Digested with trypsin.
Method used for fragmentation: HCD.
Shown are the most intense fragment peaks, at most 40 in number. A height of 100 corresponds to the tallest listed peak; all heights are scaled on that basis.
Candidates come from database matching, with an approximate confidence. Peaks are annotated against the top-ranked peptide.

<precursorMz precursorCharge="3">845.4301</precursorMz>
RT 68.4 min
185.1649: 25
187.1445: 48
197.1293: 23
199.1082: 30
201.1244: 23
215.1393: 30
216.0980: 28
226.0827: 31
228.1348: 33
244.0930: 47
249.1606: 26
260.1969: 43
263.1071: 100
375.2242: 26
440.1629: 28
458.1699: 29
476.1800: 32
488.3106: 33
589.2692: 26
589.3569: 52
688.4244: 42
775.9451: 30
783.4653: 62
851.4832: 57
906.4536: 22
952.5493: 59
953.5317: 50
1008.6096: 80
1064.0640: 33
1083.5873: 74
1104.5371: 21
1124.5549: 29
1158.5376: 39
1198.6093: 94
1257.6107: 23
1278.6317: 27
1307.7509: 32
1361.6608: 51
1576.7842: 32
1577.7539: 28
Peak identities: 260.20 [y2] | 375.22 [y3] | 488.31 [y4] | 589.36 [y5] | 688.42 [y6] | 851.48 [y7] | 952.55 [y8] | 1083.59 [y9] | 1198.61 [y10] | 1361.66 [y11] | 1576.78 [y14] | 249.16 [a2] | 216.10 [GGT internal] | 228.13 [IGG internal]
Interpretation: YLVPEDKIGGTYDMTYVTLDIK
ID confidence: firm
PTMs: none | Formula: C116H180N24O37S | Precursor mass error: +0.9 ppm | Explained intensity: 41% | Cleavages seen: 11 of 21 | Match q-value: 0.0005 | Neutral mass: 2533.268 Da